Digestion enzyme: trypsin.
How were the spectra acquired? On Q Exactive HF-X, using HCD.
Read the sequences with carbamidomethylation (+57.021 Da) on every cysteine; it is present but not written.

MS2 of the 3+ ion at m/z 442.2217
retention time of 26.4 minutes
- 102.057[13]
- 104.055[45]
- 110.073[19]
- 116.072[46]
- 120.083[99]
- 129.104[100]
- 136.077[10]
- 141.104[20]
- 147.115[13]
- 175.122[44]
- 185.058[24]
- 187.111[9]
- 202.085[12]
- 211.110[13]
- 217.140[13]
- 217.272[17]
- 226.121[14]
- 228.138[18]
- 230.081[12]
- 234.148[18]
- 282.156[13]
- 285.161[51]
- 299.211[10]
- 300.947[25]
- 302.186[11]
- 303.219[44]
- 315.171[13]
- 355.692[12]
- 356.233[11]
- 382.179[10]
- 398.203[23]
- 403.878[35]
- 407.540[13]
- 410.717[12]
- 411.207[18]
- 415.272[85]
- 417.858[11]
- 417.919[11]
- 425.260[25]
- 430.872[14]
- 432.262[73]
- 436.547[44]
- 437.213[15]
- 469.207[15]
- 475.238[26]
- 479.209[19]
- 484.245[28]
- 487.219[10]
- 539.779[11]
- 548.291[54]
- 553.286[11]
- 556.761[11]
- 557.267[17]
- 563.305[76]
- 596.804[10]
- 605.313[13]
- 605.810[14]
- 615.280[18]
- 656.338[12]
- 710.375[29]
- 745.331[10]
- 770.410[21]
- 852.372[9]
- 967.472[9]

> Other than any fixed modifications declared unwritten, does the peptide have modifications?
No, none.

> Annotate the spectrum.
y_1 +R 175.122
y_2 +K 303.219
y_3 +E 432.262
y_4 +M 563.305
y_4^2 282.156
y_5 +F 710.375
y_5^2 355.692
y_7 +EQ 967.472
y_7^2 484.245
y_8^2 +K 548.291
y_9^2 +N 605.313
y_9^3 403.878
b_2 +DN 230.081
b_4 +KE 487.219
b_5 +Q 615.280
y_6-H2O^2 410.717
y_6-NH3^2 411.207
y_7-H2O^2 475.238
y_8-NH3^2 539.779
y_9-NH3^2 596.804
b_4-H2O 469.207
b_6-NH3 745.331
a_2 202.085
p-NH3^3 436.547
imm. E 102.057
imm. M 104.055
imm. F 120.083
y_9^2 isotope 605.810

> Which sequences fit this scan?
DNKEQFMEKR (prob. 0.99)